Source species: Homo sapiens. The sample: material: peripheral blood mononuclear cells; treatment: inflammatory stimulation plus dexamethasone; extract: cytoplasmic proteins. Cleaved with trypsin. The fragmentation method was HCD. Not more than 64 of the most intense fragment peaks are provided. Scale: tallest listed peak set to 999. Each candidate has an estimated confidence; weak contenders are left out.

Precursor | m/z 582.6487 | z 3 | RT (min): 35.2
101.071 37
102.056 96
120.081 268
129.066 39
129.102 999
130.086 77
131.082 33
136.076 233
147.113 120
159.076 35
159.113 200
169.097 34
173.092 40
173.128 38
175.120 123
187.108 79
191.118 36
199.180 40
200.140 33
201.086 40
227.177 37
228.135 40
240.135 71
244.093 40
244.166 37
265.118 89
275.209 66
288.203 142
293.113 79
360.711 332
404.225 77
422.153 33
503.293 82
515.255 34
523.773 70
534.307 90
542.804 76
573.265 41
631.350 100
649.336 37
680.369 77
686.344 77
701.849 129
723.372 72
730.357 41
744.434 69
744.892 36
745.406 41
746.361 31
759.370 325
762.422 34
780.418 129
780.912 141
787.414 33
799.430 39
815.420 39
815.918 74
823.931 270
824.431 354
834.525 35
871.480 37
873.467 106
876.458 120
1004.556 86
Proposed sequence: VSAENLQKNLDQMKK
Posterior probability: 0.90
PTMs: none
Formula: C73H128N22O25S
Monoisotopic mass: 1744.9142 Da
Intensity explained: 49%
Bonds covered: 11 of 14
From protein: Protein diaphanous homolog 1 (DIAPH1, O60610)
Measured neutral mass: 1744.924 Da
Fragment ions:
101.07,imm(Q)
102.06,imm(E)
129.10,y_1-H2O
130.09,y_1-NH3
147.11,y_1
159.11,a_2
169.10,b_2-H2O
187.11,b_2
240.14,b_3-H2O
275.21,y_2
534.31,y_4
649.34,y_5
680.37,y_11^2+
744.89,y_12^2+
762.42,y_6
780.42,y_13^2+
815.42,y_14-NH3^2+
815.92,y_14-NH3^2+ M+1
823.93,y_14^2+
824.43,y_14^2+ M+1
873.47,prec^2+
876.46,y_7
1004.56,y_8